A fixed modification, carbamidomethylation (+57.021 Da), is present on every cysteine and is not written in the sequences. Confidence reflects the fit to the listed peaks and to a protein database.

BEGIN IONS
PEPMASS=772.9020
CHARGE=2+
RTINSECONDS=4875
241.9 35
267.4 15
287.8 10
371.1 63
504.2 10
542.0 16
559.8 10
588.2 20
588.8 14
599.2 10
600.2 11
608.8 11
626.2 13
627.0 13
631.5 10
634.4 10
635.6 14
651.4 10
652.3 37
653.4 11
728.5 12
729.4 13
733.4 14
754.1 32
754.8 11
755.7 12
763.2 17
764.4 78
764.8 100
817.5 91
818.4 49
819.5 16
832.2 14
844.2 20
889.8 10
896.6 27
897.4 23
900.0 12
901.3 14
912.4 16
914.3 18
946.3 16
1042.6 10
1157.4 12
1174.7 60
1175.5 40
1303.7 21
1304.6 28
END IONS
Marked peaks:
mz,ion
764.8,precursor-NH3++
817.5,y6+
371.1,b3+
1174.7,y9+
818.4,y6+ iso1
1175.5,y9+ iso1
652.3,y10++
241.9,b2+
1303.7,y10+
914.3,b7+
946.3,y7+
1157.4,y9-NH3+
728.5,b6+
1042.6,b8+
599.2,b5+
Possible peptides: {"IKEPMEWQNTIR": "near certain"}
Chemical formula: C68H109N19O20S | Theoretical neutral mass: 1543.7817 Da | Error: +5.0 ppm | Intensity explained: 51% | Cleavages seen: 6 of 11 | Source protein: Methylene-tetrahydrofolate reductase domain-containing protein (dsmv_3493, S7UJP4) | Species: Desulfococcus multivorans | Residues the ladder does not order: I1-K2, P4-M5, N9-R12

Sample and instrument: Species of origin: Desulfococcus multivorans DSM 2059. The sample: strain: 1be1 (DSM 2059); material: cells; extract: whole-cell lysate, tryptic digest (soluble proteins, shotgun). Proteolysis was carried out with trypsin. Recorded on Bruker Daltonics amaZon series. The fragment scans are low resolution (about ±0.5 m/z).